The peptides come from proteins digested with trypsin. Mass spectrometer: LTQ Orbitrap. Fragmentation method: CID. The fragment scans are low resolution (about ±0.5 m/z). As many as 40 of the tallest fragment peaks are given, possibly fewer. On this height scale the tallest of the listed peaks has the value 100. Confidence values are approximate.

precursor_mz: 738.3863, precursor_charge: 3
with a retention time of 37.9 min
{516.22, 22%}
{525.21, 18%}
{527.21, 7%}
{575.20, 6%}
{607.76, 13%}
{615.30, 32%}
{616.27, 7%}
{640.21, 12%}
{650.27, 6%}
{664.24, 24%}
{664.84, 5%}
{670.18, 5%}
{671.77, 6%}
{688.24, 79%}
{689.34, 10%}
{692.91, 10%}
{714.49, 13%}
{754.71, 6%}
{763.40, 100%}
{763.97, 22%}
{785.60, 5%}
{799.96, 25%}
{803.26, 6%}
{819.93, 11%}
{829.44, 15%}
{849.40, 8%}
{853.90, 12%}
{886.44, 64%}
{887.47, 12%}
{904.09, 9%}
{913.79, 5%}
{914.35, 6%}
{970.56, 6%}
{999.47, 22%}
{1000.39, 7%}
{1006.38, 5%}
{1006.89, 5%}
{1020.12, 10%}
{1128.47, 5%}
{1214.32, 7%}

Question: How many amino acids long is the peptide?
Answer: Residues: 20.

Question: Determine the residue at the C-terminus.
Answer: Arginine, symbol R.

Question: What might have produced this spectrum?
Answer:
  YKDPALPDNAEIGDVVEIVR - 0.99

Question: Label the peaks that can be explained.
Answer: y4 = 516.22 | b5 = 575.20 | b11++ = 607.76 | y5 = 615.30 | y5 iso1 = 616.27 | b12++ = 664.24 | b6-H2O = 670.18 | b6 = 688.24 | b6 iso1 = 689.34 | b13++ = 692.91 | y6 = 714.49 | y14++ = 763.40 | b15++ = 799.96 | y15++ = 819.93 | y7 = 829.44 | b16++ = 849.40 | y8 = 886.44 | y8 iso1 = 887.47 | y17++ = 904.09 | b17++ = 914.35 | b18++ = 970.56 | y9 = 999.47 | y9 iso1 = 1000.39 | b19++ = 1020.12 | y10 = 1128.47

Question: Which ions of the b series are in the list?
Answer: b5, b6, b11, b12, b13, b15, b16, b17, b18 and b19.

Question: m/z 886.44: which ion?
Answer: At m/z 886.44 the ion is y8, which denotes the last 8 residues (GDVVEIVR), charge 1+.

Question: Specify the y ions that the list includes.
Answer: y4, y5, y6, y7, y8, y9, y10, y14, y15 and y17.

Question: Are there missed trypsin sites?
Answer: The enzyme failed to cut after K2, giving a count of 1.